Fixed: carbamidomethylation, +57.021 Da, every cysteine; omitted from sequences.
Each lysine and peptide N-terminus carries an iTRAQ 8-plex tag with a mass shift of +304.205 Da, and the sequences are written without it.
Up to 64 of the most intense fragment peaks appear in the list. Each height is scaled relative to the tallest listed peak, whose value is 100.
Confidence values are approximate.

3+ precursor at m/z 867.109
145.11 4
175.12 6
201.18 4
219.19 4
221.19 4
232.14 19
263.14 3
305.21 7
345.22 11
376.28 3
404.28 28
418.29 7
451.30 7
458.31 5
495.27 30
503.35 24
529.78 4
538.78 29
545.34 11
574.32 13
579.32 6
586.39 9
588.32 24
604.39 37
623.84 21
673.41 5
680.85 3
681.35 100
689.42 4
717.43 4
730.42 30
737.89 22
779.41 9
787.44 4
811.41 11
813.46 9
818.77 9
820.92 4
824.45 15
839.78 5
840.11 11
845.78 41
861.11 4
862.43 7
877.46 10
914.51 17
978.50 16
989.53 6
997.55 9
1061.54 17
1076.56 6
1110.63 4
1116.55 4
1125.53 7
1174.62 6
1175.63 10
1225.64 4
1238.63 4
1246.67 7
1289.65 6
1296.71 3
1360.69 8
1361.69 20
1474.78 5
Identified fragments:
- 175.12: y1
- 232.14: y2
- 345.22: y3
- 458.31: y4
- 545.34: y5
- 673.41: y6
- 730.42: y7
- 877.46: y8
- 978.50: y9
- 1125.53: y10
- 1238.63: y11
- 418.29: b1
- 689.42: b3
- 989.53: b6
- 495.27: b6++
- 1076.56: b7
- 538.78: b7++
- 1175.63: b8
- 588.32: b8++
- 1246.67: b9
- 623.84: b9++
- 1361.69: b10
- 681.35: b10++
- 1474.78: b11
- 737.89: b11++
- 811.41: b12++
- 813.46: y8-CH4SO
- 914.51: y9-CH4SO
- 1061.54: y10-CH4SO
- 1174.62: y11-CH4SO
- 1289.65: y12-CH4SO
- 1360.69: y13-CH4SO
- 529.78: b7-H2O++
- 579.32: b8-H2O++
- 845.78: precursor-CH4SO+++
- 861.11: precursor-H2O+++
Call: IRDGQDSVADLM[Oxidation]TM[Oxidation]GQSLIGR
Estimated probability: 0.99
Other candidates: none in contention
Modifications: oxidation on M12 and oxidation on M14; Monoisotopic mass: 2598.3048 Da; Bonds covered: 17 of 20; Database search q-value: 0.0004; Species: Phaeodactylum tricornutum; Observed mass: 2598.305 Da; Order not shown by the fragments: R2-D3, G4-D6

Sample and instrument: The sample is from Phaeodactylum tricornutum. Conditions of this sample: material: cells. Digestion of the proteins employed trypsin. Spectra from LTQ Orbitrap Velos.